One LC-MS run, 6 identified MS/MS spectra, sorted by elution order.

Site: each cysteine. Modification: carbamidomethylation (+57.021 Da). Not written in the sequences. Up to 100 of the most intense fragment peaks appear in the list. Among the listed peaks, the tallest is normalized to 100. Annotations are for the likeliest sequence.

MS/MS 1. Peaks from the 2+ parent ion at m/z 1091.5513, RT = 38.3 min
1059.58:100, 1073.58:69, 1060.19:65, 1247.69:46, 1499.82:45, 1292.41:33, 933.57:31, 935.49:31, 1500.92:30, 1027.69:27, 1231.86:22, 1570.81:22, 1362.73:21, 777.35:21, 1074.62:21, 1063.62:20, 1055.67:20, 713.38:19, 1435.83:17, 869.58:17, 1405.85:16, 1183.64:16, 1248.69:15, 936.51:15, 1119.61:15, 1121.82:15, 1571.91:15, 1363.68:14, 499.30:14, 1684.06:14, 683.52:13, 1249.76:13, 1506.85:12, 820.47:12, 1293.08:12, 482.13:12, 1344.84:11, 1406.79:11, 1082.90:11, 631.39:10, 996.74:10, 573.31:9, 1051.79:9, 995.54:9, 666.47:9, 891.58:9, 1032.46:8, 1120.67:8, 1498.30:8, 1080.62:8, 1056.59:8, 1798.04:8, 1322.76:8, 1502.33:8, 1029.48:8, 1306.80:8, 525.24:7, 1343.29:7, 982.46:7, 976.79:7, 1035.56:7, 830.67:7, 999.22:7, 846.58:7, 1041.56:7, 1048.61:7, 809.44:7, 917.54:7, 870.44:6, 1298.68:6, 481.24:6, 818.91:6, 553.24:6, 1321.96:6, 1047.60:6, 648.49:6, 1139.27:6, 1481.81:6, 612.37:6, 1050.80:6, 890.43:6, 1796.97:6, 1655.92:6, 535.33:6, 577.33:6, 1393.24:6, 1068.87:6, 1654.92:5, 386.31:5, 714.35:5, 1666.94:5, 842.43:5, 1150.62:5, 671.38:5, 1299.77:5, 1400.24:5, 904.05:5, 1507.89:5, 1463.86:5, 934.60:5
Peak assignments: 573.31 y5 | 777.35 y7 | 933.57 y9 | 1032.46 y10 | 1119.61 y11 | 1247.69 y13 | 1362.73 y14 | 1499.82 y15 | 1570.81 y16 | 1684.06 y17 | 1796.97 y18 | 386.31 b4 | 612.37 b6 | 683.52 b7 | 820.47 b8 | 935.49 b9 | 1063.62 b11 | 1150.62 b12 | 1249.76 b13 | 1306.80 b14 | 1405.85 b15 | 1481.81 y15-H2O | 666.47 b7-NH3 | 917.54 b9-H2O | 499.30 b5 or y4-NH3 | 1082.90 parent-H2O++ | 934.60 y9 M+1 | 936.51 b9 M+1 | 1120.67 y11 M+1 | 1248.69 y13 M+1 | 1363.68 y14 M+1 | 1406.79 b15 M+1 | 1500.92 y15 M+1 | 1571.91 y16 M+1 | 1798.04 y18 M+1
Call: SNAILLAHDGASVGVGM[Oxidation]GQVNR
Confidence in the match: 90%
Runners-up: -

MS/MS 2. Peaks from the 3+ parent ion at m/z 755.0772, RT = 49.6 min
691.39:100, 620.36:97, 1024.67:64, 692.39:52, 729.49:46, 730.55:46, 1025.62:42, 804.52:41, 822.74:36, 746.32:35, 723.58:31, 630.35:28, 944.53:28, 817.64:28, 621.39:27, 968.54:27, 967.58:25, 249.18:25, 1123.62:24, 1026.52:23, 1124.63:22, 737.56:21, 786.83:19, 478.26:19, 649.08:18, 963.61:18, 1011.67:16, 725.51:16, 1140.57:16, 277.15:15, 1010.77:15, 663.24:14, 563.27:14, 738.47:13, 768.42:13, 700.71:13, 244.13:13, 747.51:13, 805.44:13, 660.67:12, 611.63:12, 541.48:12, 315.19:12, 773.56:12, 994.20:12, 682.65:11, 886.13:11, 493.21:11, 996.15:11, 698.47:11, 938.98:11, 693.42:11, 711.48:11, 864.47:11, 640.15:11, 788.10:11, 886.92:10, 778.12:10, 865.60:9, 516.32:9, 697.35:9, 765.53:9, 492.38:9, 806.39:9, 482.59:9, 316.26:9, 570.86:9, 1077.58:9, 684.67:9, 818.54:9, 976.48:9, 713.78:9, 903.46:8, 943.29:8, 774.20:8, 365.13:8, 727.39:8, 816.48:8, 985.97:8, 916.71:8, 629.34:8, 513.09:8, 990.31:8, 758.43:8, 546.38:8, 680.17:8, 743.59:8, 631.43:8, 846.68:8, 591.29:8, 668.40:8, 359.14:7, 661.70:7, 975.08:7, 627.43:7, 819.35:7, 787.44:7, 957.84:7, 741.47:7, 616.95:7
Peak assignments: 244.13 y2 | 315.19 y3 | 563.27 y5 | 620.36 y6 | 691.39 y7 | 804.52 y8 | 967.58 y9 | 1024.67 y10 | 1123.62 y11 | 660.67 y13++ | 817.64 y16++ | 886.13 y17++ | 591.29 y17+++ | 994.20 y19++ | 277.15 b2 | 493.21 b4 | 630.35 b5 | 729.49 b6 | 816.48 b7 | 944.53 b8 | 1140.57 b10 | 570.86 b10++ | 649.08 b12++ | 822.74 b15++ | 975.08 b18++ | 1010.77 b19++ | 546.38 y5-NH3 | 249.18 a2 | 621.39 y6 M+1 | 631.43 b5 M+1 | 692.39 y7 M+1 | 805.44 y8 M+1 | 1025.62 y10 M+1
Call: YISEHVSKPVVGYIAGFTAPK
Confidence in the match: 99%
Runners-up: -

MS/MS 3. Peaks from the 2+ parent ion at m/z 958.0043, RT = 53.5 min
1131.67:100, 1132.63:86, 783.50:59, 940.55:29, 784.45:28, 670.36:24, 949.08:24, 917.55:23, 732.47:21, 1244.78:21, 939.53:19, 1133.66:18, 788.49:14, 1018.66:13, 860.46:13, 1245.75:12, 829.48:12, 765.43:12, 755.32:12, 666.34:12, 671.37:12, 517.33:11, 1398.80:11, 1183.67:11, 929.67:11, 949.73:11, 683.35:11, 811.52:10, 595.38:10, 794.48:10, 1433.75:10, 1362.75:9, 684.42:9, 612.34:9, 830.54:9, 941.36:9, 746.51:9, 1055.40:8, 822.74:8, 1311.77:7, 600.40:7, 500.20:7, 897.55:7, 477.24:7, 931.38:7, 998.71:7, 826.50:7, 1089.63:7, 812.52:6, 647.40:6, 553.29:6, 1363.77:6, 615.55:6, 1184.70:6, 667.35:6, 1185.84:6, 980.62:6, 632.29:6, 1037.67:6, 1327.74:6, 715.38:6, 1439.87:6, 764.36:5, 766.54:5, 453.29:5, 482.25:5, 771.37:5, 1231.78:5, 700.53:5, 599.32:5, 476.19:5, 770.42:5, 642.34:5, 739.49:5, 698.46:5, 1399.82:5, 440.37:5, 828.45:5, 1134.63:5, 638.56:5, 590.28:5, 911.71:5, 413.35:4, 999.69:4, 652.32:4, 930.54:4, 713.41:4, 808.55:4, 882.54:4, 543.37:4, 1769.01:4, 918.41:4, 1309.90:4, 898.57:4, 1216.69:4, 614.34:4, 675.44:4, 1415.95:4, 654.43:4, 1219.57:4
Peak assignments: 476.19 y4 | 675.44 y6 | 732.47 y7 | 860.46 y9 | 917.55 y10 | 1018.66 y11 | 1089.63 y12 | 1362.75 y15 | 1433.75 y16 | 482.25 b5 | 553.29 b6 | 826.50 b9 | 897.55 b10 | 998.71 b11 | 1183.67 b14 | 1311.77 b16 | 1439.87 b17 | 1769.01 b20 | 715.38 y7-NH3 | 808.55 b9-H2O | 980.62 b11-H2O | 1037.67 b12-H2O | 949.08 parent-H2O++ | 898.57 b10 M+1 | 918.41 y10 M+1 | 999.69 b11 M+1 | 1184.70 b14 M+1 | 1363.77 y15 M+1
Call: IALAIAGSEATGGAGAQTDIK
Confidence in the match: 90%
Runners-up: -

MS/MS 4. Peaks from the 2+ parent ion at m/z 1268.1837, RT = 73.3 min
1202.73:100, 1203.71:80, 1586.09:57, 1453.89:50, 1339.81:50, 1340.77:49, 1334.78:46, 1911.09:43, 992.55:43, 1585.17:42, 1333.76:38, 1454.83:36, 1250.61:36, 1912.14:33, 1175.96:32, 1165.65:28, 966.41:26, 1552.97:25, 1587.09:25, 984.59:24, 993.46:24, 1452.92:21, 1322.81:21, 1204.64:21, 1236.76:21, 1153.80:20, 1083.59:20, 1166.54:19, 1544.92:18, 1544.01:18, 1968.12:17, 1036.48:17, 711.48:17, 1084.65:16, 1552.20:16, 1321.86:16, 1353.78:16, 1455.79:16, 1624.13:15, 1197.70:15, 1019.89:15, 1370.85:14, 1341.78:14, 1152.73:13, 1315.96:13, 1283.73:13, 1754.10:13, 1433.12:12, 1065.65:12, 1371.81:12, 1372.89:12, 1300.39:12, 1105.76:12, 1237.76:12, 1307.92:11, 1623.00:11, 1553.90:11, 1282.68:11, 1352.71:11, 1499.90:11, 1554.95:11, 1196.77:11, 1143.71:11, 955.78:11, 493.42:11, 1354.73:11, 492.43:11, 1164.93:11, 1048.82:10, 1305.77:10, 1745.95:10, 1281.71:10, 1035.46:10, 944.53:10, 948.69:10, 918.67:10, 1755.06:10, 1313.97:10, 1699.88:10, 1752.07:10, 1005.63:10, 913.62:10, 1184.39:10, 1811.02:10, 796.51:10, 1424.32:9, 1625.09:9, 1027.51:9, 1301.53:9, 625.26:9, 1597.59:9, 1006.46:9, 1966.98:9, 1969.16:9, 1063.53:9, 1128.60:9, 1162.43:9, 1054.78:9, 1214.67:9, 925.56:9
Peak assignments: 493.42 y4 | 711.48 y6 | 992.55 y9 | 1105.76 y10 | 1202.73 y11 | 1339.81 y12 | 1452.92 y13 | 1623.00 y15 | 1752.07 y16 | 955.78 y18++ | 1966.98 y19 | 913.62 b10 | 984.59 b11 | 1083.59 b12 | 1196.77 b13 | 1333.76 b14 | 1544.01 b16 | 1754.10 b18 | 1322.81 y12-NH3 | 1065.65 b12-H2O | 1305.77 a14 | 993.46 y9 M+1 | 1084.65 b12 M+1 | 1203.71 y11 M+1 | 1340.77 y12 M+1 | 1544.92 b16 M+1 | 1755.06 b18 M+1
Call: ADIVVAGGTEAVIHPLPLAAFSQMK
Confidence in the match: 99%
Runners-up: -

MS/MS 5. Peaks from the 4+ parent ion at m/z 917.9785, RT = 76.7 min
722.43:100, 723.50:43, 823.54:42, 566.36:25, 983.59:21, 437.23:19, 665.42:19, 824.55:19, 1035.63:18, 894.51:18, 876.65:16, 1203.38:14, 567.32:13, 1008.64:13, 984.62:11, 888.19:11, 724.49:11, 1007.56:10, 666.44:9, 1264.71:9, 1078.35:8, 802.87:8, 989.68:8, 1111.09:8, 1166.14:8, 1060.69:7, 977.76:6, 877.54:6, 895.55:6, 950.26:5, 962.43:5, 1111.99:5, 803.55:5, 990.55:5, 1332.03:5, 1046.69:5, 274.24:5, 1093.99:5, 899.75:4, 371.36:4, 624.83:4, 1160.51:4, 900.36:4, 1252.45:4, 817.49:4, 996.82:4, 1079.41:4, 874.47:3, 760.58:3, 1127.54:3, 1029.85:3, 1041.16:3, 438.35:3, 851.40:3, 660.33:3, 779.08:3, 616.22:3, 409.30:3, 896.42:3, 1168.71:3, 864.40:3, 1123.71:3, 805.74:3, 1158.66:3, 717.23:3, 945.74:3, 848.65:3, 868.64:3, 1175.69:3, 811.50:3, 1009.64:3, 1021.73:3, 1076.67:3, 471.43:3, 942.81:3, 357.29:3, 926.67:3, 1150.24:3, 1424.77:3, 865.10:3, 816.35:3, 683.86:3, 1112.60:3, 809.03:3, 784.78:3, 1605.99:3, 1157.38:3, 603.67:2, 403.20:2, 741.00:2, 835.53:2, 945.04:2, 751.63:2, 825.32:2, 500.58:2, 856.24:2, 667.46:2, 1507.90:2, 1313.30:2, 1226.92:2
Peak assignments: 274.24 y2 | 437.23 y3 | 566.36 y4 | 665.42 y5 | 722.43 y6 | 823.54 y7 | 894.51 y8 | 1007.56 y9 | 1264.71 y11 | 811.50 b15++ | 1046.69 b21++ | 1111.09 b22++ | 1203.38 b24++ | 888.19 b26+++ | 983.59 b29+++ | 1035.63 b31+++ | 1078.35 b32+++ | 989.68 y9-H2O | 438.35 y3 M+1 | 666.44 y5 M+1 | 723.50 y6 M+1 | 824.55 y7 M+1 | 895.55 y8 M+1
Call: NARPIVVDATVYHNAGAGDVAELAWAIATGVEYVR
Confidence in the match: 98%
Runners-up: -

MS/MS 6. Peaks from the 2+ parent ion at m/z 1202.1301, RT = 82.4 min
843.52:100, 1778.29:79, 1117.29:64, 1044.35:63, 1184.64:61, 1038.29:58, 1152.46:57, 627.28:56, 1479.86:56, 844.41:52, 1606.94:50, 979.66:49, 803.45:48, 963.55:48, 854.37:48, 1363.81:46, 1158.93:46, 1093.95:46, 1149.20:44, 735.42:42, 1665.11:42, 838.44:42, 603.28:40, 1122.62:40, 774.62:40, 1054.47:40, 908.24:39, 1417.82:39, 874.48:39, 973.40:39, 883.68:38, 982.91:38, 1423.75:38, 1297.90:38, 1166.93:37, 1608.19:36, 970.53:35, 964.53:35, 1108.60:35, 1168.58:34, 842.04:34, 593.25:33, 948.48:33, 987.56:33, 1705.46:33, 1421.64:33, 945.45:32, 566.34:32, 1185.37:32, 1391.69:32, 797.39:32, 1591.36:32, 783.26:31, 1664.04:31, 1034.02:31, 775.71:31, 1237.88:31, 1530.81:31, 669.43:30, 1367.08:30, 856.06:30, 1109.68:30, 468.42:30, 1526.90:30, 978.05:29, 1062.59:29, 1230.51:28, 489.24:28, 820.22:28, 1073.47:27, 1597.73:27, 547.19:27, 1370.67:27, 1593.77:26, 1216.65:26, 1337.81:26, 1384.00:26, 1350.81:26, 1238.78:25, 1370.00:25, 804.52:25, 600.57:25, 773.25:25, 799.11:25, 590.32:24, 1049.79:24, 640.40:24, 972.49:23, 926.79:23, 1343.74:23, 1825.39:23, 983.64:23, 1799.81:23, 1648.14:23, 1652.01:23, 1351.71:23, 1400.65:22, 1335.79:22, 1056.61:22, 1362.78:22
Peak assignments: 603.28 y5 | 803.45 y7 | 874.48 y8 | 1108.60 y10 | 1350.81 y12 | 1421.64 y13 | 1606.94 y16 | 1664.04 y17 | 627.28 b6 | 797.39 b8 | 854.37 b9 | 804.52 y7 M+1 | 1109.68 y10 M+1 | 1351.71 y12 M+1
Call: SMTGHLLGGAGALESFATVMALLR
Confidence in the match: 99%
Runners-up: -

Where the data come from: Source organism: Cutibacterium granulosum DSM 20700. The enzyme used for digestion was trypsin. Fragment spectra were generated by CID and measured on Orbitrap Fusion Lumos. Fragment tolerance: 0.5 m/z.